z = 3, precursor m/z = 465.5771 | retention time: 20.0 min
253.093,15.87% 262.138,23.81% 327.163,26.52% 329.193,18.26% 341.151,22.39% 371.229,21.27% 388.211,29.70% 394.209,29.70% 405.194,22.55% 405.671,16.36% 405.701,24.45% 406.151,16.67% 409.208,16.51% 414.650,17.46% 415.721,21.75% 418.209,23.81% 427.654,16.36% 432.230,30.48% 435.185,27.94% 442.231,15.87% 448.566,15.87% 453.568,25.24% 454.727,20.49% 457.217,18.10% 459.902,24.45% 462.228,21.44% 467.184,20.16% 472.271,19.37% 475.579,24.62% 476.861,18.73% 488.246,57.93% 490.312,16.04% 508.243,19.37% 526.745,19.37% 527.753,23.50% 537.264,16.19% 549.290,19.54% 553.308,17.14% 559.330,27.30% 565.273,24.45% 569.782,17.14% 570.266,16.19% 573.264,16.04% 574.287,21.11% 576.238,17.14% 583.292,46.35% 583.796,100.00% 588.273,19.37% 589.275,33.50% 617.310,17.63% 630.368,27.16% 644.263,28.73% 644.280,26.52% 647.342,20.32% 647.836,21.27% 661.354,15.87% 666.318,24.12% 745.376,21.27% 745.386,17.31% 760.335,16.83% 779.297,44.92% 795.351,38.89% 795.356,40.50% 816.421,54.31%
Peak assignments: 262.138 = y2 +DK, 409.208 = y3 +F, 537.264 = y4 +Q, 666.318 = y5 +E, 795.351 = y6 +E, 462.228 = y7++ +K, 526.745 = y8++ +E, 583.292 = y9++ +L, 647.342 = y10++ +K, 472.271 = b4, 574.287 = y9-H2O++, 459.902 = parent-NH3+++
Proposed sequence: TKLEKEEQFDK
Certainty: secure
Formula: C61H99N15O22
Monoisotopic mass: 1393.7089 Da
Mass error: +0.4 ppm
Share of listed intensity explained: 18%
Bonds covered: 9 of 10
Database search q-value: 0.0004
Protein's organism: Phocaeicola dorei
Observed mass: 1393.709 Da
Order taken from the database: D10-K11

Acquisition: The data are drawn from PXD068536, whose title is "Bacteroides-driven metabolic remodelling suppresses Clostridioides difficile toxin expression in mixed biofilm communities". The analysed material came from Phocaeicola dorei CL02T00C15. Recorded for this sample: strain: CL02T00C15; medium: SAB+ broth. Peptides were generated by digestion with trypsin. These spectra were measured on timsTOF Pro.